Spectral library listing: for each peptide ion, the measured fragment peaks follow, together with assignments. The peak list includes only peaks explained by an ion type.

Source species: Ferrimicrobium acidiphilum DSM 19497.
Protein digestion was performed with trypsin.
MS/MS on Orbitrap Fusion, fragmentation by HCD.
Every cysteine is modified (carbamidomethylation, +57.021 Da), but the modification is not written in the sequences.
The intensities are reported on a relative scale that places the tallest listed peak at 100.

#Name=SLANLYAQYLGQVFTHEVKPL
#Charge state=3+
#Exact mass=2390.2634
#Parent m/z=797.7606
173.128=59 a2
201.123=30 b2
229.154=45 y2
357.249=11 y3
363.167=10 YAQ internal
386.202=18 b4
482.267=14 b5-NH3
499.290=18 b5
684.397=11 y12++
765.918=14 y13++
821.445=15 y14-NH3++
829.948=18 y14++
865.470=68 y15++
947.003=66 y16++
947.505=100 y16++ iso1
970.531=13 y8
1003.544=25 y17++
1004.043=38 y17++ iso1
1060.552=11 y18++
1096.091=33 y19++
1096.586=65 y19++ iso1
1254.688=25 y11
1367.755=17 y12
Certainty: 0.99